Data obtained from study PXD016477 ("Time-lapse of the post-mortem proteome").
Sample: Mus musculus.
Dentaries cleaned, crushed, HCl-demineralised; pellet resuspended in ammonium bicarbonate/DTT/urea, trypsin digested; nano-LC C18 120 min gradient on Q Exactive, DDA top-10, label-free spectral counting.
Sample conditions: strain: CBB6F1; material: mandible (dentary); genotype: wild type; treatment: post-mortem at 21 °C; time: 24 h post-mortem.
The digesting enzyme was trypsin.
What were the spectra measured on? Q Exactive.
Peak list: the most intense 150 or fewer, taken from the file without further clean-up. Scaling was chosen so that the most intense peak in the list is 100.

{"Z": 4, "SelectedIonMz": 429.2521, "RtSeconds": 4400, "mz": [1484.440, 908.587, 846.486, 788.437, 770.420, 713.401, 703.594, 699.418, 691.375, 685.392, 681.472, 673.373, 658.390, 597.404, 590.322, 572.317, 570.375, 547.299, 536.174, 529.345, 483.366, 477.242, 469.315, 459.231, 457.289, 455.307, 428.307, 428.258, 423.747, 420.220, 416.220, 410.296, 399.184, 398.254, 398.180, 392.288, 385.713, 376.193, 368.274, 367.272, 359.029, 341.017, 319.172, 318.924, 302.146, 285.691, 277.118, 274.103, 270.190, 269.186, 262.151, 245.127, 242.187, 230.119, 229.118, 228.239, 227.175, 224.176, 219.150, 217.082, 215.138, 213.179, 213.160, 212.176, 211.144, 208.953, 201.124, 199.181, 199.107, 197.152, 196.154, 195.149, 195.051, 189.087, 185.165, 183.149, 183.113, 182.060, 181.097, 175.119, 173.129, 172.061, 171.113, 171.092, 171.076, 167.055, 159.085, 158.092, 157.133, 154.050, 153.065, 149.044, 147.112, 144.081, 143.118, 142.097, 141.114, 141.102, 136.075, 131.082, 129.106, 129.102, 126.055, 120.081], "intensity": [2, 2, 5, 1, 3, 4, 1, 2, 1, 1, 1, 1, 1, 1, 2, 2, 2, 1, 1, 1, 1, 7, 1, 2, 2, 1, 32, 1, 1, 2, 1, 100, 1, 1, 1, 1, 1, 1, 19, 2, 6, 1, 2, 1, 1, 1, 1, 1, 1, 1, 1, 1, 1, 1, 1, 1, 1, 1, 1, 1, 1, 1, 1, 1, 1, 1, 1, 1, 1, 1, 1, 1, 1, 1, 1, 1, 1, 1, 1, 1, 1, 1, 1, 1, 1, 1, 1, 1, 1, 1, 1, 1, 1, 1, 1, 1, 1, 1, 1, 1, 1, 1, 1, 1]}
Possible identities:
1. SEGGIKLKLPTLGTGSR (90%)
Modifications: none; Molecular formula: C74H132N22O24; Theoretical neutral mass: 1712.9785 Da; Error: +0.5 ppm; Matched intensity: 12%; Bond coverage: 11 of 16; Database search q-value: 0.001
Ions assigned:
y1-NH3	158.092
y1	175.119
a2	189.087
b2	217.082
y2-NH3	245.127
y2	262.151
b3	274.103
y3-NH3	302.146
y3	319.172
y8-H2O²⁺	385.713
y4	420.220
y5-H2O	459.231
y5	477.242
y6-H2O	572.317
y6	590.322
y7-H2O	673.373
b7	685.392
y7	691.375
y8-H2O	770.420
y8	788.437